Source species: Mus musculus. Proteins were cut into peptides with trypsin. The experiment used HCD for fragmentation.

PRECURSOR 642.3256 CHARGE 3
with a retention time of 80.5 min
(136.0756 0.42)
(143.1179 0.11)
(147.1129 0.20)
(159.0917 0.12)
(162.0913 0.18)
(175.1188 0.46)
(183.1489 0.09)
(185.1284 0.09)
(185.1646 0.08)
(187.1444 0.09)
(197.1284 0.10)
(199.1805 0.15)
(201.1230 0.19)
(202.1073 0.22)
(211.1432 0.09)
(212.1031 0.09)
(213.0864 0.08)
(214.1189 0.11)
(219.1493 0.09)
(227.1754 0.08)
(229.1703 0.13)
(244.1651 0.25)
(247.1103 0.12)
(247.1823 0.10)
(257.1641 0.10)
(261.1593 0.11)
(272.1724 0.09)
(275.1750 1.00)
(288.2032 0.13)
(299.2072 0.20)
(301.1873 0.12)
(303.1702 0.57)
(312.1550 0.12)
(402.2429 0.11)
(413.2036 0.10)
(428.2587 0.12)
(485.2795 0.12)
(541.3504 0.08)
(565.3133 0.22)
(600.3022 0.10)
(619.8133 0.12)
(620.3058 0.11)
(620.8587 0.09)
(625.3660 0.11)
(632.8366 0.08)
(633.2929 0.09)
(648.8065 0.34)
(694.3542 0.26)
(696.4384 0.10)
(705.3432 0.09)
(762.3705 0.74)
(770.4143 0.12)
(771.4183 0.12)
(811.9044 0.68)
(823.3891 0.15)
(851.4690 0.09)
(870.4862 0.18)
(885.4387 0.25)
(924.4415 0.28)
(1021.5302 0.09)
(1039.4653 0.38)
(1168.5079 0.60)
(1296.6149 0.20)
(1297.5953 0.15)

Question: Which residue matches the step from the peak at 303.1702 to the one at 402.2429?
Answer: The match is valine (V): gap 99.0727, residue mass 99.0684.

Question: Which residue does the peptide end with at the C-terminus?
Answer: Residue: arginine (R).

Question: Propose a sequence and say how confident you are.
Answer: (ac)-IFVGGIKEDTEEYNLR, probability 85%

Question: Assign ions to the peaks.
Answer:
136.0756  Imm-Y
175.1188  y1
214.1189  internal VGG
275.1750  a2
288.2032  y2
299.2072  internal GIK
303.1702  b2
402.2429  b3
565.3133  y4
648.8065  y10++
694.3542  y5
705.3432  y11++
762.3705  b13++
811.9044  y14++
823.3891  y6
885.4387  y15++
924.4415  y7
1039.4653  y8
1168.5079  y9
1296.6149  y10

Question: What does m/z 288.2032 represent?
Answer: Ion y2 is the peak at m/z 288.2032: the last 2 residues (LR), charge 1+.

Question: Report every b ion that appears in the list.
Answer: b2, b3 and b13.